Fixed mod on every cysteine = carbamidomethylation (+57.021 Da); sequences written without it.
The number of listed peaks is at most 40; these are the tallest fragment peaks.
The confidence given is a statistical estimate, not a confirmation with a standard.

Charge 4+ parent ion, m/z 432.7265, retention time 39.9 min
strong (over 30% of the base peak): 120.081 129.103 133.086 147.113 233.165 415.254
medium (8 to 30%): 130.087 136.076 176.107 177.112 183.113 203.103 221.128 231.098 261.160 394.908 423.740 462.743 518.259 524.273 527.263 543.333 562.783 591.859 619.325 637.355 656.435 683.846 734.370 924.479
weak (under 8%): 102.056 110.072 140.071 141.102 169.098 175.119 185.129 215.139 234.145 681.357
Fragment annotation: 102.056 = imm E | 120.081 = imm F | 129.103 = y1-H2O | 130.087 = y1-NH3 | 136.076 = imm Y | 147.113 = y1 | 185.129 = int. LA | 203.103 = int. TE-CO | 231.098 = int. TE | 233.165 = a2 | 261.160 = b2 | 462.743 = y7++ | 518.259 = y8-H2O++ | 524.273 = b9++ | 527.263 = y8++ | 562.783 = y9++ | 619.325 = y10++ | 681.357 = y5 | 683.846 = y11++ | 734.370 = y12++ | 924.479 = y7
Proposed sequence: LFTELAEDKENYKK
Match probability: 99%
Alternatives: none found
Formula: C78H122N18O26 | Monoisotopic mass: 1726.8778 Da | Precursor mass error: -0.5 ppm | Explained intensity: 60% | Taxon: Homo sapiens | Observed mass: 1726.877 Da | Residues whose order the peaks leave open: L1-F2, D8-K9, E10-K13

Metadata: The sample under study is from Homo sapiens. Recorded for this sample: material: kidney tissue; method: LC-MS/MS, Q Exactive HF. Ion dissociation was performed by HCD.